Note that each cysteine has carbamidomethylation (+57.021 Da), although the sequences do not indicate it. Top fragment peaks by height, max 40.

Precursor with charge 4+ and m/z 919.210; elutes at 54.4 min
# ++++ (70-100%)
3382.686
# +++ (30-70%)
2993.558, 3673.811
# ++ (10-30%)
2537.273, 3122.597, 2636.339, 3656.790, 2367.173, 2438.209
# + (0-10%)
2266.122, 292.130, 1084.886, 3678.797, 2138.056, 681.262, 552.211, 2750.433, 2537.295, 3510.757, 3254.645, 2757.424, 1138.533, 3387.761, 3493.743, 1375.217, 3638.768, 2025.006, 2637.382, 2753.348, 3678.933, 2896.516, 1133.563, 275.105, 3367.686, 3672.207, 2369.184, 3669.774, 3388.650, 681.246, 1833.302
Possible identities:
#1 YQMEEPFLVVATQNPIEHEGTYRLPEAQLDR (confidence 0.90)
Formula: C163H249N43O52S
Theoretical neutral mass: 3672.7882 Da
Bond coverage: 12 of 30
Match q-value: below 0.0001
Precursor neutral mass: 3672.811 Da
Annotated peaks: 2138.056 is y18 | 2266.122 is y19 +Q | 1133.563 is y19++ | 2367.173 is y20 +T | 2438.209 is y21 +A | 2537.273 is y22 +V | 2636.339 is y23 +V | 1375.217 is y24++ +L | 2896.516 is y25 +F | 2993.558 is y26 +P | 3122.597 is y27 +E | 3382.686 is y29 +ME | 3510.757 is y30 +Q | 292.130 is b2 +YQ | 552.211 is b4 +ME | 681.262 is b5 +E | 3493.743 is y30-NH3 | 275.105 is b2-NH3 | 3673.811 is prec

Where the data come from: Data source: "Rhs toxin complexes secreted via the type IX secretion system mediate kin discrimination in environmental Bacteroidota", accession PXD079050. Taxonomy: Chryseobacterium nematophagum. Sample details: material: culture supernatant (secreted proteins); time: overnight culture; extract: TCA precipitation. The protein sample was treated with trypsin for digestion. Mass spectrometer: timsTOF HT.